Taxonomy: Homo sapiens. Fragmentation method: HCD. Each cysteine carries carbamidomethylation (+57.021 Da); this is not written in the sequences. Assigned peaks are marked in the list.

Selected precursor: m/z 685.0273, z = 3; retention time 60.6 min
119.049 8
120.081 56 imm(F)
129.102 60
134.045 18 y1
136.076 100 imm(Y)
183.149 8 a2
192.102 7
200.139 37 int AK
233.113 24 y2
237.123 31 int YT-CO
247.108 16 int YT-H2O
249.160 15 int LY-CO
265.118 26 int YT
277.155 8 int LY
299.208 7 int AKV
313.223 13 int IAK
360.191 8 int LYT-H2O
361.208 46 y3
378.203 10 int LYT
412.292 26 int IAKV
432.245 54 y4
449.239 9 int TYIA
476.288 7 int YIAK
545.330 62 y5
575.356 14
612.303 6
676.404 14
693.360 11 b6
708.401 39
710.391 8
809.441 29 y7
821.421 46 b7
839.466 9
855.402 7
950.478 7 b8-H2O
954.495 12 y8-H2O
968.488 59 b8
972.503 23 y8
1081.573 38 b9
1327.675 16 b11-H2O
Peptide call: IPFSTFQFLYTYIAKVD, 0.99
Modifications: none | Calculated monoisotopic mass: 2052.0608 Da | Error: -0.4 ppm | Intensity explained: 83% | Bonds covered: 10 of 16 | Protein: Ropporin-1A (ROPN1, Q9HAT0) | Organism: Homo sapiens | Measured neutral mass: 2052.060 Da